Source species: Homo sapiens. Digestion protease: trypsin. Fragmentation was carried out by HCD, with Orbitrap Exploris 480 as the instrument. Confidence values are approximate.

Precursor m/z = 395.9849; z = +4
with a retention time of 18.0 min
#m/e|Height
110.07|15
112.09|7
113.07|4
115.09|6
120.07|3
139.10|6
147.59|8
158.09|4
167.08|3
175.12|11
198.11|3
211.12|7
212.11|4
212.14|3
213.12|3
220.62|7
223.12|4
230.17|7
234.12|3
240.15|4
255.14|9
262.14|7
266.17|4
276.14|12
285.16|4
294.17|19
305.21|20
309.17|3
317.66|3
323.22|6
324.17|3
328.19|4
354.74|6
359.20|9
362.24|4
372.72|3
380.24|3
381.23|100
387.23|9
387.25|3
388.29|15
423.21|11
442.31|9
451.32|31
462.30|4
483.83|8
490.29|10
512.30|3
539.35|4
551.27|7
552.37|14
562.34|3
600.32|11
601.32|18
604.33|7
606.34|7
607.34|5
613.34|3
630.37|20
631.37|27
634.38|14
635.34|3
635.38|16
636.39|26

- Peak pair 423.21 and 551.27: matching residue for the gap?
  The interval measures 128.06 and matches glutamine (Q), residue mass 128.06.

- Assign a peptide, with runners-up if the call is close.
  RHEQM[Oxidation]K[TMTpro]K[TMTpro]
Est. probability: 98%

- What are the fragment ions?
  451.32 is y1+ | 442.31 is y2++ | 294.17 is b2+ | 147.59 is b2++ | 423.21 is b3+ | 212.11 is b3++ | 551.27 is b4+ | 276.14 is b4++ | 266.17 is a2+ | 110.07 is Imm-H | 112.09 is Imm-R-NH3 | 305.21 is cleaved tag

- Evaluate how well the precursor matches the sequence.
  Since the calculated m/z is 395.9851, the error works out to -0.6 ppm.